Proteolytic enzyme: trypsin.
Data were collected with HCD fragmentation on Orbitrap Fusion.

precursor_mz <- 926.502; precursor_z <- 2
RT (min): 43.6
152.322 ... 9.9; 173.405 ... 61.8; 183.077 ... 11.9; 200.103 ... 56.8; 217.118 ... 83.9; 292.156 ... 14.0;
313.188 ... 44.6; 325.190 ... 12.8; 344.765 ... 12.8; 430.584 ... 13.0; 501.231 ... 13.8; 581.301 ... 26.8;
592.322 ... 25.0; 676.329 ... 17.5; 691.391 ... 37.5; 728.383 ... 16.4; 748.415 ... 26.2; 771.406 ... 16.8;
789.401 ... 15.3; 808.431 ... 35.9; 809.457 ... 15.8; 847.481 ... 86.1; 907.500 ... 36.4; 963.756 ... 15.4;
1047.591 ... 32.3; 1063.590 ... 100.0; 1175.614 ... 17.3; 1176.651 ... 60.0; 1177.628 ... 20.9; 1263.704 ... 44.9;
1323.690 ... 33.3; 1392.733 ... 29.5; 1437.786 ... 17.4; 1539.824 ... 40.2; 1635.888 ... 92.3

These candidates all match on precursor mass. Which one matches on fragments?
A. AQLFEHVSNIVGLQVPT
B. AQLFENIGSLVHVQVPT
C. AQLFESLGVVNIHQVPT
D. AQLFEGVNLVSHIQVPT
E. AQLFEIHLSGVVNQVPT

Candidate C: AQLFESLGVVNIHQVPT. Looking at matched b and y ions, we get 7 for A, 7 for B, 12 for C, 7 for D and 7 for E.

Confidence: very strong
Labelled peaks:
- y2, 217.118
- y5, 581.301
- y7, 808.431
- y8, 907.500
- y10, 1063.590
- y12, 1263.704
- y13, 1392.733
- y14, 1539.824
- b2, 200.103
- b3, 313.188
- b6, 676.329
- b15, 1635.888
- b2-NH3, 183.077
- b7-H2O, 771.406
- QVP internal, 325.190